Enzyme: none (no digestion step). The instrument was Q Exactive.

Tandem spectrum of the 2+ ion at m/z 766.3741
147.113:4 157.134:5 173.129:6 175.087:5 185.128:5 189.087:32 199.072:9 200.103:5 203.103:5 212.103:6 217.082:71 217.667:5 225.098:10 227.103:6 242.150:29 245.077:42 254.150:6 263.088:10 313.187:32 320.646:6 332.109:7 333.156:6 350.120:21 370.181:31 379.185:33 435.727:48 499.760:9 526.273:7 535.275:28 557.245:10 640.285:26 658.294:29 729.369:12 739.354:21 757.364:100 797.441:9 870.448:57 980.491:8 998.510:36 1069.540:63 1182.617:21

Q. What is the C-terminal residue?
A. Aspartate (D)

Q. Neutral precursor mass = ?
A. 1530.734 Da, where the mass equals 2 times (m/z − 1.00728).

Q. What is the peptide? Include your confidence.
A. HSFGGATVLQALSED
Confidence: confident, 99%

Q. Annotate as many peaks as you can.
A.
mz,ion
757.364,b8
217.082,int SE
1069.540,b11
870.448,b9
435.727,b9++
245.077,y2-H2O
998.510,b10
379.185,b8++
189.087,int SE-CO
313.187,int LQA
370.181,b8-H2O++
242.150,int LQ
658.294,b7
535.275,b11++
640.285,b7-H2O
350.120,y3
739.354,b8-H2O
1182.617,b12
729.369,a8
557.245,b6
263.088,y2
225.098,b2
199.072,int SE-H2O
499.760,b10++
980.491,b10-H2O
526.273,b11-H2O++
332.109,y3-H2O
320.646,b7-H2O++
333.156,int FGGA
157.134,int AL-CO
200.103,int QA
185.128,int AL

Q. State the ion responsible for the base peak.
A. m/z: 757.364 | Ion: b8 | Description: the first 8 residues (HSFGGATV), charge 1+